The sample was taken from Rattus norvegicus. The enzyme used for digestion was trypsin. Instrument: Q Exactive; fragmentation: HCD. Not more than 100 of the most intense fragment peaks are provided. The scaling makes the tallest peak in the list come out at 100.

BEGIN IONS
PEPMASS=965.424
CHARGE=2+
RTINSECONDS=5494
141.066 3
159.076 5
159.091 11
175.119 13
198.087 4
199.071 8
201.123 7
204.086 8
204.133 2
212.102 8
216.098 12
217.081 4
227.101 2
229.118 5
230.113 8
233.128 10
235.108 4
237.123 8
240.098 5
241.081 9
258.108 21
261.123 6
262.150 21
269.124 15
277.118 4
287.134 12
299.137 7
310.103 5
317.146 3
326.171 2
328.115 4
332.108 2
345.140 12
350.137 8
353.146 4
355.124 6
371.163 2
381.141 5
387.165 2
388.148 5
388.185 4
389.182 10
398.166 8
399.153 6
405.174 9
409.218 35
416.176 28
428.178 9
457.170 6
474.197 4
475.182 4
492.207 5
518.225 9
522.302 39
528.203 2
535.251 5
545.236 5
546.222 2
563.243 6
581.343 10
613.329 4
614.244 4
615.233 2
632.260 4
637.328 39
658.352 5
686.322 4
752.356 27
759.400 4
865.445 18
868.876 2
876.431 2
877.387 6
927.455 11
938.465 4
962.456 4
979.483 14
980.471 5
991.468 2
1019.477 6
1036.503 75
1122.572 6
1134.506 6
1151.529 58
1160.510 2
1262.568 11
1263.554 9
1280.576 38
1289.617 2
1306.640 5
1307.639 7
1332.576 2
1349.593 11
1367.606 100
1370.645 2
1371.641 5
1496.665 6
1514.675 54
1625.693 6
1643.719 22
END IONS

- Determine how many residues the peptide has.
  It has 17 residues.

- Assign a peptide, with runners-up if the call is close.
  ASQEFSEDGNLDDIFSR, probability 99%

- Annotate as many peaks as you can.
  1367.61 y12, 1036.50 y9, 1151.53 y10, 1514.68 y13, 637.33 y5, 522.30 y4, 1280.58 y11, 409.22 y3, 416.18 b4, 752.36 y6, 1643.72 y14, 262.15 y2, 258.11 QE internal, 865.45 y7, 269.12 b3-H2O, 979.48 y8, 175.12 y1, 345.14 SQE internal, 216.10 SQ internal, 287.13 b3, 1262.57 y11-H2O, 1349.59 y12-H2O, 405.17 QEF internal, 1263.55 y11-NH3, 199.07 SE-H2O internal, 398.17 b4-H2O, 230.11 QE-CO internal, 201.12 LD-CO internal, 1625.69 y14-H2O, 1496.67 y13-H2O, 563.24 b5, 399.15 b4-NH3, 1019.48 y9-NH3, 877.39 y15-H2O²⁺, 1134.51 y10-NH3, 229.12 LD internal, 240.10 QE-H2O internal, 492.21 SQEF internal, 159.08 b2, 535.25 a5, 545.24 b5-H2O, 198.09 SQ-H2O internal, 217.08 SE internal, 632.26 b6-H2O, 277.12 EF internal, 235.11 FS internal, 962.46 y8-NH3, 141.07 b2-H2O, 546.22 b5-NH3, 387.17 QEF-H2O internal, 332.11 SED internal

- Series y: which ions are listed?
  y1, y2, y3, y4, y5, y6, y7, y8, y9, y10, y11, y12, y13 and y14.

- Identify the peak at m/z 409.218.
  The ion at m/z 409.218 is y3, corresponding to the last 3 residues (FSR), charge 1+.

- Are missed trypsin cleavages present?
  None.